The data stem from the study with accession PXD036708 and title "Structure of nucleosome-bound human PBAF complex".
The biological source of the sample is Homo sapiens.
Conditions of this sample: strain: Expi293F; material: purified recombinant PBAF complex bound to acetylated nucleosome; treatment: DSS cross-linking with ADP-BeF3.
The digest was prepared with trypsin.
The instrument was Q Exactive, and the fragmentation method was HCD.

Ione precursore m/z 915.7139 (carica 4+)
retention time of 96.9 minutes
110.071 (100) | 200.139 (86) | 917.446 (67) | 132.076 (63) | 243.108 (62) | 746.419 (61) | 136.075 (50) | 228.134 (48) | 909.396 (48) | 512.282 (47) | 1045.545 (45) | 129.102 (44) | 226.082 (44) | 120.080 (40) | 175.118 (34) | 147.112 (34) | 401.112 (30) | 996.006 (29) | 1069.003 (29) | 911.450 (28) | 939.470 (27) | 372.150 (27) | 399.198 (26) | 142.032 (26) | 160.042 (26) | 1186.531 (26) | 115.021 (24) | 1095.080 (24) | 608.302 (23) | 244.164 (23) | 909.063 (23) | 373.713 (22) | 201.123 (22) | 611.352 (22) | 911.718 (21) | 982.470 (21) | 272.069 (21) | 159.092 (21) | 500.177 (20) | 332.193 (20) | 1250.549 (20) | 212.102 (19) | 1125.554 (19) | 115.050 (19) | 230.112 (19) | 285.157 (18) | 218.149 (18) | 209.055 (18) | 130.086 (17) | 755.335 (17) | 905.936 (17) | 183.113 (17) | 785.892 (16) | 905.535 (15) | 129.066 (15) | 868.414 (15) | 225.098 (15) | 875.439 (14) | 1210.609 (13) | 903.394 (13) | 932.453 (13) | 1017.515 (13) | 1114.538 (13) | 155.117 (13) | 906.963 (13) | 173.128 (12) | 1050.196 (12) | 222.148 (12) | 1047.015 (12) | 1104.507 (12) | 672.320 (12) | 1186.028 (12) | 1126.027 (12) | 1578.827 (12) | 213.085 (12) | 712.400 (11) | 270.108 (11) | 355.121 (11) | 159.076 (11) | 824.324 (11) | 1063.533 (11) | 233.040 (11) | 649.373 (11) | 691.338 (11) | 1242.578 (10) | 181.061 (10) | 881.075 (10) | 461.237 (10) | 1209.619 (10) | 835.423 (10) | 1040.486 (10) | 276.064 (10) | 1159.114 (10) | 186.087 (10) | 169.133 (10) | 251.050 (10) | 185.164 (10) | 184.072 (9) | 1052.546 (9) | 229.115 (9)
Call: [Carbamidomethyl]-AVGNIVTGTDEQTQVVLNC[Carbamidomethyl]DVLSHFPNLLSHPK
Confidence: 0.85
Not ruled out: another sequence or form (confidence 0.15)
PTMs: carbamidomethylation on the N-terminus and carbamidomethylation on C19; Error: -4.1 ppm; Bond coverage: 15 of 32; From protein: Importin subunit alpha-4 (KPNA3, O00505); Residues: 307-339; Measured neutral mass: 3658.826 Da; Residues the ladder does not order: G8-E11, Q12-T13, N18-H31
What each peak is:
- 110.071: immonium H
- 200.139: a2
- 228.134: b2
- 512.282: b5
- 1045.545: y18 2+
- 129.102: y1-H2O
- 120.080: immonium F
- 147.112: y1
- 996.006: y17 2+
- 939.470: y16 2+
- 399.198: b4
- 1095.080: y19 2+
- 244.164: y2
- 611.352: b6
- 285.157: b3
- 130.086: y1-NH3
- 129.066: b1
- 1114.538: b11
- 1050.196: y28 3+
- 712.400: b7
- 1159.114: y20 2+